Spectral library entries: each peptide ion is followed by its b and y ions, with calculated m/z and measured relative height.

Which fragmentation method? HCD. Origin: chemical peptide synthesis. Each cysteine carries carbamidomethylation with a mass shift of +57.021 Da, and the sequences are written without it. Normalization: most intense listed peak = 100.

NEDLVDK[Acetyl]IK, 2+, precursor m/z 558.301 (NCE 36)
147.113 17 y1
244.093 62 b2
260.197 20 y2
359.120 47 b3
430.302 45 y3
472.204 6 b4
545.329 100 y4
644.398 82 y5
757.482 49 y6
872.509 74 y7
1001.551 6 y8

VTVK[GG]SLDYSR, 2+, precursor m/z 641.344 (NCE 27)
175.119 4 y1
201.123 19 b2
262.151 8 y2
425.214 19 y3
429.240 2 b7^2
491.751 37 y7^2
540.241 19 y4
541.285 82 y8^2
542.330 20 b4
591.809 34 y9^2
629.362 4 b5
653.325 20 y5
740.357 100 y6
742.446 4 b6
857.473 5 b7
982.495 62 y7
1020.536 2 b8
1081.564 31 y8
1107.568 1 b9
1182.611 6 y9

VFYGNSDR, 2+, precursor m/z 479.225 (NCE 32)
175.119 15 y1
247.144 21 b2
290.146 1 y2
356.156 3 y6^2
377.178 3 y3
429.691 1 y7^2
491.221 6 y4
548.242 44 y5
711.306 100 y6
858.374 17 y7

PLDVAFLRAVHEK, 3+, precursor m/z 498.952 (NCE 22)
147.113 5 y1
211.144 21 b2
276.155 4 y2
326.171 7 b3
413.214 1 y3
425.239 2 b4
456.769 1 b8^2
500.290 3 y8^2
535.809 10 y9^2
585.343 12 y10^2
610.351 10 b11^2
642.857 100 y11^2
674.872 6 b12^2
699.399 40 y12^2

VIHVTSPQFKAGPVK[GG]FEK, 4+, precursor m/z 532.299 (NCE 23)
147.113 15 y1
213.160 8 b2
276.155 11 y2
319.187 3 b6^2
333.184 9 y4^2
350.219 15 b3
367.713 2 b7^2
422.240 2 y10^3
423.224 57 y3
431.245 4 y6^2
431.743 15 b8^2
449.287 9 b4
454.922 12 b13^3
495.274 2 y8^2
497.277 99 y12^3
505.277 3 b9^2
526.288 18 y13^3
550.335 9 b5
559.322 8 y9^2
559.970 3 y14^3
568.658 17 b15^3
569.324 9 b10^2
592.993 6 y15^3
604.843 5 b11^2
617.681 4 b16^3
632.856 59 y10^2
633.354 100 b12^2
637.367 41 b6
638.679 49 y16^3
660.695 14 b17^3
665.362 50 y4
676.374 6 y17^3
681.880 5 b13^2
696.885 18 y11^2
731.414 28 b14^2
745.412 35 y12^2
764.430 6 y5
788.928 5 y13^2
852.483 5 b15^2
862.478 6 b8
1009.547 3 b9

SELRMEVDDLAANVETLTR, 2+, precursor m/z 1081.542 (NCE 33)
175.119 13 y1
217.082 4 b2
276.167 4 y2
389.251 1 y3
486.267 7 b4
490.298 15 y4
619.341 4 y5
722.840 2 b13^2
746.350 9 b6
772.375 4 b14^2
832.452 4 y7
845.419 3 b7
903.489 6 y8
916.962 1 y16^2
960.445 44 b8
973.504 100 y17^2
974.527 10 y9
1075.472 48 b9
1087.611 56 y10
1188.557 5 b10
1202.638 36 y11
1259.594 4 b11
1317.664 10 y12
1330.631 5 b12
1416.733 8 y13
1444.674 3 b13
1543.742 2 b14
1545.776 4 y14
1672.785 4 b15
1676.816 4 y15

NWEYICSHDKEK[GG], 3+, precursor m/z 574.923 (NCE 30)
261.156 26 y1
301.130 28 b2
385.693 5 y5^2
390.198 10 y2
429.209 6 y6^2
430.172 8 b3
509.225 41 y7^2
518.293 14 y3
565.767 43 y8^2
633.320 19 y4
647.298 81 y9^2
711.820 100 y10^2
770.379 15 y5
804.859 12 y11^2
857.411 32 y6
1017.442 29 y7
1130.526 9 y8

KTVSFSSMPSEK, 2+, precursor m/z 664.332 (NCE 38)
147.113 11 y1
230.150 7 b2
276.155 10 y2
329.218 3 b3
363.187 15 y3
460.240 100 y4
591.281 13 y5
678.313 9 y6
737.383 4 b7
765.345 15 y7
868.423 4 b8
912.413 10 y8
999.445 19 y9
1098.514 11 y10
1181.551 1 b11
1199.561 6 y11

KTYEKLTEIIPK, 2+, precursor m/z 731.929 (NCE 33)
147.113 18 y1
230.150 4 b2
244.166 100 y2
357.250 5 y3
470.334 1 y4
497.266 4 b8^2
522.256 4 b4
553.808 5 b9^2
610.350 1 b10^2
617.358 4 y10^2
650.351 7 b5
667.882 4 y11^2
700.424 2 y6
763.435 4 b6
813.508 3 y7
864.483 2 b7
941.603 3 y8
993.525 10 b8
1070.646 2 y9
1106.609 21 b9
1219.693 25 b10
1233.709 4 y10
1334.757 2 y11

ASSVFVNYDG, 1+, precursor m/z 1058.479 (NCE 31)
159.076 20 b2
246.108 24 b3
345.177 100 b4
354.130 54 y3
468.173 22 y4
492.245 80 b5
591.314 28 b6
705.357 15 b7
714.309 13 y6
868.420 24 b8

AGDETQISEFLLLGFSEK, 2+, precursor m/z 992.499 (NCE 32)
129.066 6 b2
147.113 9 y1
244.093 43 b3
276.155 11 y2
363.187 34 y3
373.135 18 b4
474.183 19 b5
510.256 21 y4
567.277 98 y5
602.242 20 b6
680.361 66 y6
715.326 16 b7
793.445 47 y7
906.529 23 y8
1053.598 36 y9
1182.641 23 y10
1191.553 4 b11
1269.672 100 y11
1382.757 39 y12
1510.815 14 y13
1611.863 10 y14

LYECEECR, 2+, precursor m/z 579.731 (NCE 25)
175.119 3 y1
277.155 38 b2
335.150 8 y2
377.136 2 y5^2
406.197 9 b3
441.658 11 y6^2
464.192 9 y3
523.189 23 y7^2
566.228 2 b4
593.235 13 y4
695.271 1 b5
753.265 42 y5
882.308 100 y6
1045.371 19 y7

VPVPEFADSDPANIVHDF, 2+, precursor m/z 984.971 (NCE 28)
166.086 1 y1
197.128 58 b2
281.113 2 y2
296.197 29 b3
393.250 2 b4
418.172 65 y3
517.241 19 y4
522.292 4 b5
630.325 6 y5
669.361 8 b6
724.328 2 y13^2
740.398 9 b7
744.367 5 y6
815.405 3 y7
837.376 100 y15^2
844.918 12 b16^2
855.425 7 b8
886.910 11 y16^2
902.431 15 b17^2
912.457 59 y8
935.436 10 y17^2
942.457 3 b9
1027.484 7 y9
1057.484 30 b10
1114.516 11 y10
1225.573 4 b12
1229.543 12 y11
1300.580 12 y12
1339.616 5 b13
1447.649 11 y13
1452.701 5 b14
1551.769 7 b15
1576.691 4 y14
1673.744 36 y15
1772.813 4 y16

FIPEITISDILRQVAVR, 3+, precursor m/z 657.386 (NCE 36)
175.119 19 y1
261.160 7 b2
345.224 2 y3
444.293 1 y4
477.814 26 y8^2
535.327 3 y9^2
572.352 4 y5
578.844 19 y10^2
635.385 21 y11^2
685.909 67 y12^2
742.451 89 y13^2
806.973 53 y14^2
855.499 100 y15^2
1156.680 1 y10